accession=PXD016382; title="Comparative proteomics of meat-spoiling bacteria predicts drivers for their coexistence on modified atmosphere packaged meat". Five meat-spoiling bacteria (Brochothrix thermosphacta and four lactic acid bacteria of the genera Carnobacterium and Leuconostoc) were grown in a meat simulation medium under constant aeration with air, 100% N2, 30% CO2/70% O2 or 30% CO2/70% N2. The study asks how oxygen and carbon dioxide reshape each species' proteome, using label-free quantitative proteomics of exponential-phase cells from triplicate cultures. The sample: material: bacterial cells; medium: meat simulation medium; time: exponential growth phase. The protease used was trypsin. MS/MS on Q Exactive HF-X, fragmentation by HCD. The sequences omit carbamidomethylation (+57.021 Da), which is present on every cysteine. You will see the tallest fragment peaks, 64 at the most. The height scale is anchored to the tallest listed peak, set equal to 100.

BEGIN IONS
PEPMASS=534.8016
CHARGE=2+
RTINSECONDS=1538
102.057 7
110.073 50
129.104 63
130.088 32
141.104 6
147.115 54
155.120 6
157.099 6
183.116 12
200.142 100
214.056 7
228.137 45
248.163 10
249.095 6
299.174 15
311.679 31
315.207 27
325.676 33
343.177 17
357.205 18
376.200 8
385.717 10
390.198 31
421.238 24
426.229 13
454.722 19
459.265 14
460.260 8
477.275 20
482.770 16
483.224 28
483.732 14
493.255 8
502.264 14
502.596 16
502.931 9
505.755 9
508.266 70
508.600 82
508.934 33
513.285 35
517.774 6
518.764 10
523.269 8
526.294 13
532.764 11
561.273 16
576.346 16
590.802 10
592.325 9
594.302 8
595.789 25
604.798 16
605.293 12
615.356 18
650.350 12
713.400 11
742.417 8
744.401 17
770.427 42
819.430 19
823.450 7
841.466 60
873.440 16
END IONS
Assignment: NLAGHVTGATK
Match probability: 99%
Modifications: none | Chemical formula: C45H77N15O15 | Error: +15.2 ppm | Precursor neutral mass: 1067.589 Da | Residues the ladder does not order: N1-L2, T7-A9
Peak identities: y1 at 147.115; y2 at 248.163; y5 at 477.275; y6 at 576.346; y7 at 713.400; y7++ at 357.205; y8 at 770.427; y8++ at 385.717; y9 at 841.466; y9++ at 421.238; b2 at 228.137; b3 at 299.174; b5 at 493.255; b6 at 592.325; y1-H2O at 129.104; y1-NH3 at 130.088; y5-H2O at 459.265; y9-H2O at 823.450; a2 at 200.142; precursor-NH3++ at 526.294; immonium H at 110.073